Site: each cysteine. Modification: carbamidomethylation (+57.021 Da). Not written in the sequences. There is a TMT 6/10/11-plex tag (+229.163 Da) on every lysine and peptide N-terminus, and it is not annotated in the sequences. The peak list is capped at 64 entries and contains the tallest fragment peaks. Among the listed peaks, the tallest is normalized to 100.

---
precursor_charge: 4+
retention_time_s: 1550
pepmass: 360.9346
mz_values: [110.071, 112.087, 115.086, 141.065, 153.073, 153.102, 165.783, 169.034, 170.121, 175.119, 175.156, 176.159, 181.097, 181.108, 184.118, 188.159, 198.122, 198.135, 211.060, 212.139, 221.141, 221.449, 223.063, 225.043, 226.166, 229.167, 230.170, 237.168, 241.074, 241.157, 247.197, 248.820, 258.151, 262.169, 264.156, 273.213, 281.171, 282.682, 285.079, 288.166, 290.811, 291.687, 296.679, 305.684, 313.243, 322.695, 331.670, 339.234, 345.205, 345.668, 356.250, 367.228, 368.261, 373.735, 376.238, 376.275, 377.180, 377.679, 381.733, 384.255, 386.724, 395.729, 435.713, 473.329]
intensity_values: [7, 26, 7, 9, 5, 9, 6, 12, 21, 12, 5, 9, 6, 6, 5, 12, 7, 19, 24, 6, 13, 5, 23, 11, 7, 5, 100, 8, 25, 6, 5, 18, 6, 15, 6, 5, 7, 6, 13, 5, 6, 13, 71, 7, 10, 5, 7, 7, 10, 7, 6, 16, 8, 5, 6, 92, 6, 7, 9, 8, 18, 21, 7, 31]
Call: HRS(+79.97)PT(+79.97)PK
Assignment confidence: 99%
Mods: phosphorylation on S3 and phosphorylation on T5
Molecular formula: C51[13C]8H101N15[15N]2O20P2
Theoretical neutral mass: 1439.7093 Da
Precursor error: -0.0 ppm
Explained intensity: 45%
Bonds covered: 5 of 6
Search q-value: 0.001
Protein: Serine/arginine repetitive matrix protein 2 (SRRM2, Q9UQ35)
Neutral mass: 1439.709 Da
Residues the ladder does not order: P4-T5
Annotated peaks: 376.28 y1, 473.33 y2, 237.17 y2^2, 367.23 b1, 184.12 b1^2, 262.17 b2^2, 345.67 b3^2, 296.68 b3-H3PO4^2, 345.21 b4-H3PO4^2, 435.71 b5-H3PO4^2, 339.23 a1, 110.07 imm(H), 112.09 imm(R-NH3), 230.17 intact tag

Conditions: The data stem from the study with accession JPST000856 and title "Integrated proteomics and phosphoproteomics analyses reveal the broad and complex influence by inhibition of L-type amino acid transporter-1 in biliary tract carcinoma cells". Material from Homo sapiens was analysed. Cells treated with JPH203 for 1 day; proteins digested, TMT-labelled, phosphopeptides enriched by immobilized metal affinity chromatography (IMAC) or whole proteome analysed; fractionated; LC-MS/MS on Q Exactive with MS2-based TMT quantitation. Recorded for this sample: strain: KKU-213; material: biliary tract cancer cells; extract: IMAC phosphopeptide enrichment. The protease here was trypsin. Which instrument? Q Exactive.